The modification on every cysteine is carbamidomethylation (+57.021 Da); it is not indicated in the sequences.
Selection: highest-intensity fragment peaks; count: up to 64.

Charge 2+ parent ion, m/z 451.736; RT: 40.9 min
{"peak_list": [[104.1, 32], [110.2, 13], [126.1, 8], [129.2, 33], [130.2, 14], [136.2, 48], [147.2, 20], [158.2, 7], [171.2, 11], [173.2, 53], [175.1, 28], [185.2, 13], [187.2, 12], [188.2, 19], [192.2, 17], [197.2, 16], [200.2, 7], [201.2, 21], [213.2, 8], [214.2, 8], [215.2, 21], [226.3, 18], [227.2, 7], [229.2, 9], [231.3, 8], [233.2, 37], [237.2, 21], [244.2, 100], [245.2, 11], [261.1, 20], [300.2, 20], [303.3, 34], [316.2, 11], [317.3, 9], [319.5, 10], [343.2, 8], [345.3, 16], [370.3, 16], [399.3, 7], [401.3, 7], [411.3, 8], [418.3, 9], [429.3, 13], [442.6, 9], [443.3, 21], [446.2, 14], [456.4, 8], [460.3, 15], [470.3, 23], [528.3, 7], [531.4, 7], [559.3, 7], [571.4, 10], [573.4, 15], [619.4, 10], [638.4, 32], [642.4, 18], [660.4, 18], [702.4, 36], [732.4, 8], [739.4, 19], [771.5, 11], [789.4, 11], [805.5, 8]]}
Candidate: MEADLVPK
Certainty: very strong
PTMs: none; Formula: C39H67N9O13S; Monoisotopic mass: 901.4579 Da; Backbone bonds with an ion: 7 of 7; Precursor neutral mass: 901.457 Da; Order not fixed by the main ion series: none
Ions assigned: y1-H2O at 129.2, y1 at 147.2, y2-H2O at 226.3, a2 at 233.2, y2 at 244.2, b2 at 261.1, y3 at 343.2, p-H2O^2+ at 442.6, y4 at 456.4, y5 at 571.4, y6 at 642.4, y7 at 771.5

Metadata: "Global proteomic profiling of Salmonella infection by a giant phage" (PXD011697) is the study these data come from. In terms of species, the sample is from Salmonella phage SPN3US. Conditions of this sample: material: cells; medium: M9CA medium with glucose. Digestion: trypsin. The mass spectrometer used for acquisition was Orbitrap Fusion Lumos. Fragments were measured at unit resolution, so match them within 0.5 m/z.